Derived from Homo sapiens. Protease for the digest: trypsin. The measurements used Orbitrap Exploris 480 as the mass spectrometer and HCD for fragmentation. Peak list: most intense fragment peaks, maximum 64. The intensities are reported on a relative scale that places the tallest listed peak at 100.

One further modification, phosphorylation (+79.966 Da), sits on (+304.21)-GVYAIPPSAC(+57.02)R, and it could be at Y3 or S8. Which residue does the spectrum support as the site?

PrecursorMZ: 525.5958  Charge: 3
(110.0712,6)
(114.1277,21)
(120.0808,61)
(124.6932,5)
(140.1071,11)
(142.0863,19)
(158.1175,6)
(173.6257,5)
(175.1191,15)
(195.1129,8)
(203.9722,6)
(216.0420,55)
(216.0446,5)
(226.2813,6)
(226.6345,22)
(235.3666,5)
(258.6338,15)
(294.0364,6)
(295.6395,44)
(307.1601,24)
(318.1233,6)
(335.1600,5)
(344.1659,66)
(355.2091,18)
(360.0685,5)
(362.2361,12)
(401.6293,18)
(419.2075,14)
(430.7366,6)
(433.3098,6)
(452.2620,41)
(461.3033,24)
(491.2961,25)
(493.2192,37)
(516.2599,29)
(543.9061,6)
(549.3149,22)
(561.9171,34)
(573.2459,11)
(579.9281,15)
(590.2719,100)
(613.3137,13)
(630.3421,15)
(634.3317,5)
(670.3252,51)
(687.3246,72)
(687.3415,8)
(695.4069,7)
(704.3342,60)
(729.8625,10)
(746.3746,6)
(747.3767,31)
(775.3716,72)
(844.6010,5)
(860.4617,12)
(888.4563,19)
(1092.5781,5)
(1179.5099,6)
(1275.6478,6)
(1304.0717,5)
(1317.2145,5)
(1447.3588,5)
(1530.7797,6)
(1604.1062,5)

It sits on Y3: (+304.21)-GVY(+79.97)AIPPSAC(+57.02)R. ion(s): y5 at 590.2719, y6 at 687.3246 and b4 at 775.3716 | fits: Y3 | does not fit: S8.

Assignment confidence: 0.99
Labelled peaks: y1 (175.1191) | int. PP (195.1129) | immonium Y(ph) (216.0420) | y5++ (295.6395) | y2-NH3 (318.1233) | y6-H2O++ (335.1600) | y6++ (344.1659) | b1 (362.2361) | a2 (433.3098) | b2 (461.3033) | y4 (493.2192) | y5-NH3 (573.2459) | y5 (590.2719) | y6 (687.3246) | b3 (704.3342) | a4 (747.3767) | b4 (775.3716) | a5 (860.4617) | b5 (888.4563)